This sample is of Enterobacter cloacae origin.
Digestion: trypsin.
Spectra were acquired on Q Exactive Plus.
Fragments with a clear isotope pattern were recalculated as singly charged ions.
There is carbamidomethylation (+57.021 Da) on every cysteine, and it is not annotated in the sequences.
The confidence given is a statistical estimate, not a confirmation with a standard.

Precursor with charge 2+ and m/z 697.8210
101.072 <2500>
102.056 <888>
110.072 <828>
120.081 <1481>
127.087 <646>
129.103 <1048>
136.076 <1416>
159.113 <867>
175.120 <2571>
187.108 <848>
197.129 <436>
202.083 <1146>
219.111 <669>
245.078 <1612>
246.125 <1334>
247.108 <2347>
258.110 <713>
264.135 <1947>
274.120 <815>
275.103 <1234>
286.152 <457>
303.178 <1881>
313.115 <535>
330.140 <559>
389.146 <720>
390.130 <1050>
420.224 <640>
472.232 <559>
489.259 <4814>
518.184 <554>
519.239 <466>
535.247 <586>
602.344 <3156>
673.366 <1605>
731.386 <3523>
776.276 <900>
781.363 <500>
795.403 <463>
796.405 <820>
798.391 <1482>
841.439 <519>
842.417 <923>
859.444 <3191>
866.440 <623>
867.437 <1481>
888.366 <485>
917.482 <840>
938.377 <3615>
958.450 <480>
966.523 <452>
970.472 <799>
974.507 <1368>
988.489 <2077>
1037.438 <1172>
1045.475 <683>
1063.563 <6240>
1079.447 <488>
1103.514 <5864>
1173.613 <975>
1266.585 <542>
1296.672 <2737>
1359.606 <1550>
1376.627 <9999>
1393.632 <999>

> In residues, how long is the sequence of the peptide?
Length: 10 residues.

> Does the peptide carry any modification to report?
Nope.

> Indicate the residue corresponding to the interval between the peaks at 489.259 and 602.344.
The gap equals 113.085 and corresponds to leucine or isoleucine (L/I), which has a residue mass of 113.084.

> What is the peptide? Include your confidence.
QYDEQEIWQR
ID confidence: very strong, 99%

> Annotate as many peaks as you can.
175.120 (y1+) | 303.178 (y2+) | 489.259 (y3+) | 602.344 (y4+) | 731.386 (y5+) | 859.444 (y6+) | 988.489 (y7+) | 1103.514 (y8+) | 1266.585 (y9+) | 286.152 (y2-NH3+) | 472.232 (y3-NH3+) | 841.439 (y6-H2O+) | 842.417 (y6-NH3+) | 970.472 (y7-H2O+) | 274.120 (b2-H2O+) | 275.103 (b2-NH3+) | 389.146 (b3-H2O+) | 390.130 (b3-NH3+) | 776.276 (b6-NH3+) | 101.072 (a1+) | 264.135 (a2+) | 245.078 (int DE) | 258.110 (int EQ) | 102.056 (imm(E)) | 136.076 (imm(Y))

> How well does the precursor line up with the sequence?
m/z (calc) = 697.8204; error = +0.9 ppm.

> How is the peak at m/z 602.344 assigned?
m/z 602.344 = y4+; the last 4 residues (IWQR), charge 1+.